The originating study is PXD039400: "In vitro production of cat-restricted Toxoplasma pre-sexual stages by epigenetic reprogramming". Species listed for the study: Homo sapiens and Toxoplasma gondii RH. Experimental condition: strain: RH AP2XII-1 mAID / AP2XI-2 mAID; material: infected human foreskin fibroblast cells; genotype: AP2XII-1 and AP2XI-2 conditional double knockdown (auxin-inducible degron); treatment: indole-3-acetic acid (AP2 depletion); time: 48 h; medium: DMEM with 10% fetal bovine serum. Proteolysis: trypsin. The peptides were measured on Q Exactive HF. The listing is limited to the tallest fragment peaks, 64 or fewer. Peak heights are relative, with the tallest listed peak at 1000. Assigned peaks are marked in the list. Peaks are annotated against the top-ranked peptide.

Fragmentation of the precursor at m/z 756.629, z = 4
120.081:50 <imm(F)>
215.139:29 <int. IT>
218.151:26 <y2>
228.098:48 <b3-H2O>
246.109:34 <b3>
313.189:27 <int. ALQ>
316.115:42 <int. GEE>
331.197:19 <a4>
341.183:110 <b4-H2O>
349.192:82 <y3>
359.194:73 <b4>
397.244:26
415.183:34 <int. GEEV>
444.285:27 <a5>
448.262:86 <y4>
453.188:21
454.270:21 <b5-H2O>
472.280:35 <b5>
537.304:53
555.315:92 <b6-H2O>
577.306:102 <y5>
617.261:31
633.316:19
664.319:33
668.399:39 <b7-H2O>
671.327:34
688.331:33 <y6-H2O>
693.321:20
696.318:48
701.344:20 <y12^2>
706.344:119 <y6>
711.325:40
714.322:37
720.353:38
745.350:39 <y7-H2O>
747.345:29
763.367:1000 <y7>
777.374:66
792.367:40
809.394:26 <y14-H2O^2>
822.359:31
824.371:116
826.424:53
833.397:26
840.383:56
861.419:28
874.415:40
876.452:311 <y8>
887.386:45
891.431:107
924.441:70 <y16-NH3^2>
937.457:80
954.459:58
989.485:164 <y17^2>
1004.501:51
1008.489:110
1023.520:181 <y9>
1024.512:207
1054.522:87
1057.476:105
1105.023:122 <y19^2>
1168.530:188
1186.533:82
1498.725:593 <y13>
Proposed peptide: SASLITLEC[Carbamidomethyl]ALQTHPNYTFIGEEVMAK
Posterior probability: 99%
Modifications: carbamidomethylation on C9
Chemical formula: C133H211N33O43S2
Calculated monoisotopic mass: 3022.4780 Da
Share of listed intensity explained: 65%
Backbone bonds with an ion: 15 of 26
Protein's organism: Toxoplasma gondii
Neutral mass: 3022.487 Da